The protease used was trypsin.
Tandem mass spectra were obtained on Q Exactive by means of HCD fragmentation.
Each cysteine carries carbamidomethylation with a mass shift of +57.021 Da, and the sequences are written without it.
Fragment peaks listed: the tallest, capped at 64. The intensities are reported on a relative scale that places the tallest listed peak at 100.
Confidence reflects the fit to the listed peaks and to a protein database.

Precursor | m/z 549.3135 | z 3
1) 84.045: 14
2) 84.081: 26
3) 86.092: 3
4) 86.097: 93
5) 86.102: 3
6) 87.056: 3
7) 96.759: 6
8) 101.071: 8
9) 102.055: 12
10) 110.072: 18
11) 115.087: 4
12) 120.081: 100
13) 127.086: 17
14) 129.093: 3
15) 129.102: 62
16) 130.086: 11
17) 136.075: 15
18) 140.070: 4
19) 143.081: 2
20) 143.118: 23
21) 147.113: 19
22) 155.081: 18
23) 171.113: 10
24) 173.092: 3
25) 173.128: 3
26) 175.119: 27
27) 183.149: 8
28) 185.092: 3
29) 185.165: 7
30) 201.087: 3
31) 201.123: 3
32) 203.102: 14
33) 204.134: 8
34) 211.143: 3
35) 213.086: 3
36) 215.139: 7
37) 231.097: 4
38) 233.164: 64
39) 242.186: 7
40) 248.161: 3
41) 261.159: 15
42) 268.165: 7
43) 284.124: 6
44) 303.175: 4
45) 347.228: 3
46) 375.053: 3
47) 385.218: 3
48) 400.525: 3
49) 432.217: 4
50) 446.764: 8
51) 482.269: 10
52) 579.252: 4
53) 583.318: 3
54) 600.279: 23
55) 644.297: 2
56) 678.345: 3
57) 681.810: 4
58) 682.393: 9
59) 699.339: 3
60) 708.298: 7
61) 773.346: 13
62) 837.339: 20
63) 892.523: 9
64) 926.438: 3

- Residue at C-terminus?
  Lysine, symbol K.

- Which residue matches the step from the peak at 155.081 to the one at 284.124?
  Subtraction gives 129.043, which matches the residue mass of glutamate (E) (129.043).

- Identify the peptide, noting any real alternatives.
  GPEAATKVPLVTPHTK
Conf.: secure
Not ruled out: nothing close

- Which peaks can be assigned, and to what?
  147.113 is y1 | 248.161 is y2 | 385.218 is y3 | 482.269 is y4 | 583.318 is y5 | 682.393 is y6 | 892.523 is y8 | 446.764 is y8 2+ | 155.081 is b2 | 284.124 is b3 | 129.102 is y1-H2O | 130.086 is y1-NH3 | 127.086 is a2 | 84.045 is immonium E-H2O | 84.081 is immonium K-NH3 | 86.097 is immonium L/I | 102.055 is immonium E | 110.072 is immonium H
Another precursor seems to contribute: FLEEM[+15.9949]EQR, 2+, precursor 549.25. Ions: 175.119 is y1 | 261.159 is b2 | 303.175 is y2 | 432.217 is y3 | 579.252 is y4 | 708.298 is y5 | 837.339 is y6